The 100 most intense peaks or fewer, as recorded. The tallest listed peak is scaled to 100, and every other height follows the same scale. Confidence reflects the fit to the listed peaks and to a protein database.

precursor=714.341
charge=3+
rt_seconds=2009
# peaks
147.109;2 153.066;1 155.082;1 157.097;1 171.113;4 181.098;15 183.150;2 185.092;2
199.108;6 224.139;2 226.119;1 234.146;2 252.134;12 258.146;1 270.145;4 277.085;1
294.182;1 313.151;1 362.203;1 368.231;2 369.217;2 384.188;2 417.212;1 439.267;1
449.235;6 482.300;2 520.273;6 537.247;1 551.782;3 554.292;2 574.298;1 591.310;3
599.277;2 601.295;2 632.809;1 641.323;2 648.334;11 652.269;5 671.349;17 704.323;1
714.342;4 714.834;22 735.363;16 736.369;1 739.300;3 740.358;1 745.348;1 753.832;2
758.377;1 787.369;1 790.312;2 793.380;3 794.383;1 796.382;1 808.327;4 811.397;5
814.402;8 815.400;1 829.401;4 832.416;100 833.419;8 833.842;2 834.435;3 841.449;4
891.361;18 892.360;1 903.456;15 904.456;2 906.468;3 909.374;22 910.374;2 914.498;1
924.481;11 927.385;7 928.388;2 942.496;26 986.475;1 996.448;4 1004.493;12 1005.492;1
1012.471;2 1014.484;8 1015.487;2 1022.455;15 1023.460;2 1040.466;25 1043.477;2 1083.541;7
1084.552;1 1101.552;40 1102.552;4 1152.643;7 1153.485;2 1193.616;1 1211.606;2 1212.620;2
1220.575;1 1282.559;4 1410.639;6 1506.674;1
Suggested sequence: KGS[+79.9663]IADSSTLPTAPSGAASQSK 0.95
Mods: phosphorylation on S3; Source protein: S-adenosylmethionine-dependent methyltransferase-like protein (SMACR_01917, A0A8S8ZDW9); Location: 409-430; Organism: Sordaria macrospora; Observed mass: 2140.001 Da; Residues whose order the peaks leave open: K1-A5, S8-T9, S21-K22
Peak assignments: 234.146 y(2), 362.203 y(3), 449.235 y(4), 520.273 y(5), 591.310 y(6), 648.334 y(7), 735.363 y(8), 832.416 y(9), 903.456 y(10), 1004.493 y(11), 1101.552 y(12), 537.247 b(5), 652.269 b(6), 739.300 b(7), 927.385 b(9), 1040.466 b(10), 814.402 y(9)-H2O, 1083.541 y(12)-H2O, 368.231 b(4)-H3PO4, 439.267 b(5)-H3PO4, 554.292 b(6)-H3PO4, 641.323 b(7)-H3PO4, 808.327 b(8)-H2O, 829.401 b(9)-H3PO4, 909.374 b(9)-H2O, 942.496 b(10)-H3PO4, 1022.455 b(10)-H2O, 1012.471 a(10), 714.342 parent³⁺, 157.097 int(PS-CO), 171.113 int(PT-CO), 181.098 int(PT-H2O), 185.092 int(PS), 199.108 int(PT), 252.134 int(PTA-H2O), 270.145 int(PTA), 313.151 int(APSG), 384.188 int(PSGAA), 736.369 y(8) iso1, 815.400 y(9)-H2O iso1, 833.419 y(9) iso1, 904.456 y(10) iso1, 910.374 b(9)-H2O iso1, 928.388 b(9) iso1, 1005.492 y(11) iso1, 1023.460 b(10)-H2O iso1, 1084.552 y(12)-H2O iso1, 1102.552 y(12) iso1

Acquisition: The biological material was derived from Sordaria macrospora. Conditions of this sample: strain: R19027 (wild type); genotype: wild type; genome: PRJNA391581; material: mycelium; time: 7 days; medium: BMM liquid medium; method: trypsin digestion, pH 8. enzyme=trypsin.